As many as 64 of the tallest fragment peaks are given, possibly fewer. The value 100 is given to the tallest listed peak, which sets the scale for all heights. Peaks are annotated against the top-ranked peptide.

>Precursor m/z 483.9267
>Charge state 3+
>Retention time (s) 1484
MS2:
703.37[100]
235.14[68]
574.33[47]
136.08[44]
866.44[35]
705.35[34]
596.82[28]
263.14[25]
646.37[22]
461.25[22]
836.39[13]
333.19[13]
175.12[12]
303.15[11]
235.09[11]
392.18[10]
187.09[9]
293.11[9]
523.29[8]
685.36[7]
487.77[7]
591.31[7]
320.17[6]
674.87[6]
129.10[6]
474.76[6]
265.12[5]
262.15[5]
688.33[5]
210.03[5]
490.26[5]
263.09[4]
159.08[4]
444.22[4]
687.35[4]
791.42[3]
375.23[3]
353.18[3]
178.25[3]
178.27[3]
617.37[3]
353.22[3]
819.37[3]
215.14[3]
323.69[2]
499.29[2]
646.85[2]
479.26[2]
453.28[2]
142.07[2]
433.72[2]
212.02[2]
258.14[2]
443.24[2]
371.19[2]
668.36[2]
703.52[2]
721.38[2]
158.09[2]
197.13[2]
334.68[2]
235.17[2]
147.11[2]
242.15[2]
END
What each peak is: 175.12 is y1 +R; 262.15 is y2 +S; 574.33 is y5 +ALQ; 461.25 is y8++ +TM(ox)V; 596.82 is y11++ +ASL; 646.37 is y12++ +V; 159.08 is b2 +GT; 258.14 is b3 +V; 158.09 is y1-NH3
Top hit: GTVASLTM(ox)VALQSR
Confidence: 0.60
Competing matches: GTVASLTM(ox)VLAQSR (prob. 0.20)
Two adjacent residues could be the other way round.
Observed mass: 1448.758 Da
Probable co-eluting peptide: MMNTDLSR/2 at m/z 484.22, with 263.09 is b2; 375.23 is y3; 490.26 is y4; 591.31 is y5; 705.35 is y6; 836.39 is y7

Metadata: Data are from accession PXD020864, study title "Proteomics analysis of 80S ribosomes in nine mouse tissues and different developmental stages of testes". The sample material stems from Mus musculus. Sample conditions: material: testis; time: adult; extract: 80S ribosome (monosome) proteins. Protease for the digest: trypsin. The mass spectrometer used was Orbitrap Fusion Lumos, with HCD as the fragmentation method.